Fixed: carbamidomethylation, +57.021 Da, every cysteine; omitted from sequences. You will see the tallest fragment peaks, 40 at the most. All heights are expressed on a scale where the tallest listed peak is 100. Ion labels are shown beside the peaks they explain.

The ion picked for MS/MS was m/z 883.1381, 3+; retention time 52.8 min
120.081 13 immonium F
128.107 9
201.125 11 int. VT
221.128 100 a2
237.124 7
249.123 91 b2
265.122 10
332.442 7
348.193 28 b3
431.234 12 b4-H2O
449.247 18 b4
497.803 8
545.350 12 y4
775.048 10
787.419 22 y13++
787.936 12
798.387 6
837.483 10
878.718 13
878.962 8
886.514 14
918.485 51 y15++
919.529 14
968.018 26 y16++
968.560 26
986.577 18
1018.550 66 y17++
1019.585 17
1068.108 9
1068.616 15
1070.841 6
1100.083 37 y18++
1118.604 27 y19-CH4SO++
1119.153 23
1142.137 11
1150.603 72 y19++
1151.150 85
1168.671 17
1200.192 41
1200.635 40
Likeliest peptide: TFVTYTVYVSM[Oxidation]IALERPDLREK
Probability: 90%
Calculated monoisotopic mass: 2646.3727 Da; Backbone bonds with an ion: 8 of 21

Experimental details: Taxon: Homo sapiens. Proteins were cut into peptides with trypsin. Fragmented using HCD.